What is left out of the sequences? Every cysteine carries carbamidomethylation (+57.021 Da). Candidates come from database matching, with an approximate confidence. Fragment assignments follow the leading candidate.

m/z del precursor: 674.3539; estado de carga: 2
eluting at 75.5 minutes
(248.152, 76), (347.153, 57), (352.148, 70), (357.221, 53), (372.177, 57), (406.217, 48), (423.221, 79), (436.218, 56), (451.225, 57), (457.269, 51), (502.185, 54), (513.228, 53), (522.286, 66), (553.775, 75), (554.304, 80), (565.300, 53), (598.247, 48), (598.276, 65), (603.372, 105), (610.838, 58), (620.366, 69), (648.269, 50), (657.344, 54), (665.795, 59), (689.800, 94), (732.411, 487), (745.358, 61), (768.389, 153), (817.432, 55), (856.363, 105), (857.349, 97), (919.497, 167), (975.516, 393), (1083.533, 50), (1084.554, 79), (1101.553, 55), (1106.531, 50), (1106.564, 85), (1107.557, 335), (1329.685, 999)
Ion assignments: y5+ = 603.372, y6+ = 732.411, y8+ = 975.516, y9+ = 1106.564, y9++ = 553.775, b5-H2O+ = 598.276, b7-H2O+ = 856.363, b7-NH3+ = 857.349, b9-NH3+ = 1083.533, EEI internal = 372.177, EILT internal = 457.269
Putative peptide: QLMGWEEILTK
Probability correct: 90%
Elemental formula: C61H98N14O18S; Calculated mass: 1346.6904 Da; Mass error: +2.1 ppm; Bond coverage: 4 of 10; Measured neutral mass: 1346.693 Da; Residues the ladder does not order: Q1-L2, G4-W5, E7-K11

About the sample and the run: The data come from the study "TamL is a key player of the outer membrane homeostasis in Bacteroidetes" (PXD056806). Biological source: Flavobacterium johnsoniae. The sample: medium: CYE medium. Protein cleavage by trypsin. Analysis was carried out on timsTOF Pro.